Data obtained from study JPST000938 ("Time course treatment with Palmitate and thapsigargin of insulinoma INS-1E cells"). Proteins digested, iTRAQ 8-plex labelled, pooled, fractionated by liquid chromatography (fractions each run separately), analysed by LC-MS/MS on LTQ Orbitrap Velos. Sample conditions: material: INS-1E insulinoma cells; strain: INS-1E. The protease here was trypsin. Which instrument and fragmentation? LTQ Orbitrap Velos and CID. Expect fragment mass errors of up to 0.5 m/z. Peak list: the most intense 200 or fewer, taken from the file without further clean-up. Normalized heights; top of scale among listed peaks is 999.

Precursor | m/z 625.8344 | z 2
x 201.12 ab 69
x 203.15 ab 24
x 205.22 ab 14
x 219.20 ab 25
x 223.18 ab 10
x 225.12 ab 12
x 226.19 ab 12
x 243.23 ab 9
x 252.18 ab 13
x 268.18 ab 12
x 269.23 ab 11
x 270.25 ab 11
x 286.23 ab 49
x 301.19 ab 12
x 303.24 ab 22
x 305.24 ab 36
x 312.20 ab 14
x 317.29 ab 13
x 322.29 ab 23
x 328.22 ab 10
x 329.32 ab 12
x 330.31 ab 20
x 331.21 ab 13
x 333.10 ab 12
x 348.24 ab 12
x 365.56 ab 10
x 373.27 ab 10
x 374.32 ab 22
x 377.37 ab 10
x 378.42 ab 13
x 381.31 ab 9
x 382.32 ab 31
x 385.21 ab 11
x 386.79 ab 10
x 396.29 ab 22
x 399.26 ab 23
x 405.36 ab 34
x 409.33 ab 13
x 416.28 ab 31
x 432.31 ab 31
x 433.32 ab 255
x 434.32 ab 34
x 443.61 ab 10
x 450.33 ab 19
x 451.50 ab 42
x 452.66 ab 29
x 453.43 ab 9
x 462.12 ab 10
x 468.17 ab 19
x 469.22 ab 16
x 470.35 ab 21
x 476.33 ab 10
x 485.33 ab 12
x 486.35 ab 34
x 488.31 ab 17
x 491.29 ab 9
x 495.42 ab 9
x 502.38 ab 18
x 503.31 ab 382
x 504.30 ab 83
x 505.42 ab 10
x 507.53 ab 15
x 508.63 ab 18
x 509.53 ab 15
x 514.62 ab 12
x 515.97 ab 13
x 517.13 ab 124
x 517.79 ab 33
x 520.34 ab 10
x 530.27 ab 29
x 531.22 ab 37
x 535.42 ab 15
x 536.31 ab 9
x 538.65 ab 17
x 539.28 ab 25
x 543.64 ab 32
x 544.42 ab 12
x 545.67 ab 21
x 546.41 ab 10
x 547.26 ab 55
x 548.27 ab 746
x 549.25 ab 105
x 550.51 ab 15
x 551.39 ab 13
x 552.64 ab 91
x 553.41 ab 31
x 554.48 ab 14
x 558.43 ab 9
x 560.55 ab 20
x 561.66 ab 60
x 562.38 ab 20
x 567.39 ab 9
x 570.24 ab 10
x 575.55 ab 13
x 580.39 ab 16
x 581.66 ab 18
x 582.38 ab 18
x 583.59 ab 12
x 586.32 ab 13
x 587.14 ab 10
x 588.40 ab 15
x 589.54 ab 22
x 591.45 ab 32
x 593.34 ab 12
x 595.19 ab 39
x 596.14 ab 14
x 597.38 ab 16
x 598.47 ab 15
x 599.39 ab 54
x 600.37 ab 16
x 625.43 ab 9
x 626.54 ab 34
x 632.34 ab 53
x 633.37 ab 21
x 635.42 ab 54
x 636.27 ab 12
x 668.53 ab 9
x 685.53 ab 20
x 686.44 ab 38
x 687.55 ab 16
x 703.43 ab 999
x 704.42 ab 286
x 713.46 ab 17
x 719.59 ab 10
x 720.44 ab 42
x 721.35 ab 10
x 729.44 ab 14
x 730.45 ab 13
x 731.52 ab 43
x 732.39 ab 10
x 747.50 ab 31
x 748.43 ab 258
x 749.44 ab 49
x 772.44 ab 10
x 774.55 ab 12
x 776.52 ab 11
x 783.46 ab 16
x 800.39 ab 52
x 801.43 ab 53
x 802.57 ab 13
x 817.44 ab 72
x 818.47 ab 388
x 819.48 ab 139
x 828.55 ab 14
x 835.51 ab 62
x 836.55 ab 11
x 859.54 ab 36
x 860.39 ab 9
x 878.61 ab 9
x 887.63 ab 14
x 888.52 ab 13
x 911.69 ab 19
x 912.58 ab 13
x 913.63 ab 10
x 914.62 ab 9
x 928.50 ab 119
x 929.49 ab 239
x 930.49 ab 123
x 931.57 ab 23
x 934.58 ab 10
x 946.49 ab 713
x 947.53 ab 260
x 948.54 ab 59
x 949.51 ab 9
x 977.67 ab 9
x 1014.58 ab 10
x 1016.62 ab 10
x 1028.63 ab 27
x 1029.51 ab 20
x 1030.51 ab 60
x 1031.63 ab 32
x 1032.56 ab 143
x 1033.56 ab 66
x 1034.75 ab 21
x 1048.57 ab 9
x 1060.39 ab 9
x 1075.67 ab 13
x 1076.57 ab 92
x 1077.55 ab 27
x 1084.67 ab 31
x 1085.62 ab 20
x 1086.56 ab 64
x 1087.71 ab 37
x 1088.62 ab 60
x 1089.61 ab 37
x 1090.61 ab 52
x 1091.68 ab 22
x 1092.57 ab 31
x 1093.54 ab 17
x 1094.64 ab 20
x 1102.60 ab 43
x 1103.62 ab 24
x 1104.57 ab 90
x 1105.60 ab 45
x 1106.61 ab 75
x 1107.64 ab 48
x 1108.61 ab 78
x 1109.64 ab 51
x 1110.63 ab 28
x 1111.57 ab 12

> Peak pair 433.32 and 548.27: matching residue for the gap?
The peaks are 114.95 apart, matching aspartate (D) with residue mass 115.03.

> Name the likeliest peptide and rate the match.
(+304.21)-QDAESLQR
Confidence in the match: confident

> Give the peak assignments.
303.24 → y2
416.28 → y3
503.31 → y4
632.34 → y5
703.43 → y6
818.47 → y7
433.32 → b1
548.27 → b2
748.43 → b4
835.51 → b5
1076.57 → b7
286.23 → y2-NH3
399.26 → y3-NH3
486.35 → y4-NH3
800.39 → y7-H2O
801.43 → y7-NH3
530.27 → b2-H2O
531.22 → b2-NH3
817.44 → b5-H2O
405.36 → a1
591.45 → a3
720.44 → a4
434.32 → b1 iso1
504.30 → y4 iso1
549.25 → b2 iso1
633.37 → y5 iso1
704.42 → y6 iso1
749.44 → b4 iso1
802.57 → y7-NH3 iso1
819.48 → y7 iso1
836.55 → b5 iso1
1077.55 → b7 iso1

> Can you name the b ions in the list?
b1, b2, b4, b5 and b7.